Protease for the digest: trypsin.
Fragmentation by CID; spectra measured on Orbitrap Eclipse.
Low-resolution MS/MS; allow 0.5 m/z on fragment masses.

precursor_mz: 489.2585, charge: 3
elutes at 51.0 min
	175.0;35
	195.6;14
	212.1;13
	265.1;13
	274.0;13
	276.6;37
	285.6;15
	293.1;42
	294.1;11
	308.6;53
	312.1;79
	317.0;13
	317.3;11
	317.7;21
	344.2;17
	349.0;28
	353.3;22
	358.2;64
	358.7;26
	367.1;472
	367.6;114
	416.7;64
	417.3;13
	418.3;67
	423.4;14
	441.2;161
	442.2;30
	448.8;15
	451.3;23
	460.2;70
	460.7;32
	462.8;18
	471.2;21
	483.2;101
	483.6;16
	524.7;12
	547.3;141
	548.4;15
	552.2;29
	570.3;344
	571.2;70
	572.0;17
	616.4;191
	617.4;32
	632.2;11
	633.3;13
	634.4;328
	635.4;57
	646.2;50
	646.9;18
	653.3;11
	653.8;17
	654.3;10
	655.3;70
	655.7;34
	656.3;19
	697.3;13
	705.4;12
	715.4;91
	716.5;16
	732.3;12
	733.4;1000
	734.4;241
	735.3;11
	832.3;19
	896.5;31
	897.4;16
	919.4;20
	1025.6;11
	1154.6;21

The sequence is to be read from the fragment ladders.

The precursor at m/z 489.2585 with charge 3+ has a neutral mass of 1464.754 Da.

y series, read from the C-terminus, starting from water plus a proton (19.018):
y1 175.0: +156.0 = R
y2 312.1: +137.1 = H
y3 441.2: +129.1 = E
y4 570.3: +129.1 = E
y 919.4: +349.1 = perhaps W + Y (order unknown)
Step from the last y ion to MH+: 546.4 = perhaps E + L/I, or N + Q, after taking off the terminal +304.21 (order unknown)

For the b series, read from the N-terminus and start from a proton (1.007):
b1 418.3: +417.3 = L/I with the terminal +304.21
b2 547.3: +129.0 = E
b3 634.4: +87.1 = S
b5 896.5: +262.1 = perhaps D + F, or D + M(+15.99), or M + M, or V + Y (order unknown)
b6 1025.6: +129.1 = E
b7 1154.6: +129.0 = E
From the last b ion to the whole peptide (MH+ - H2O): 293.2 = perhaps H + R (order unknown)

Partial sequence: [+304.2071]-LES<gap 262.1>EEHR. I and L are not distinguished.

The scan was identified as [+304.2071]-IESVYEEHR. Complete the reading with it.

- VY: calculated 262.132, observed 262.1
Whole peptide: calculated 1464.753 Da, measured 1464.754.

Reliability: 99%
Matched peaks: y1 (175.0), y2 (312.1), y3 (441.2), y4 (570.3), y6^2 (416.7), y7 (919.4), y7^2 (460.2), b1 (418.3), b2 (547.3), b3 (634.4), b5 (896.5), b6 (1025.6), b7 (1154.6), b8^2 (646.2), y4-H2O (552.2), y4-H2O^2 (276.6), y7-H2O^2 (451.3), b3-H2O (616.4), b4-H2O (715.4), y5^2 or b4^2 (367.1), b4 or y5 (733.4), p-H2O^3 (483.2), y3 isotope (442.2), b2 isotope (548.4), y4 isotope (571.2), b3-H2O isotope (617.4), b3 isotope (635.4), b4-H2O isotope (716.5), b5 isotope (897.4)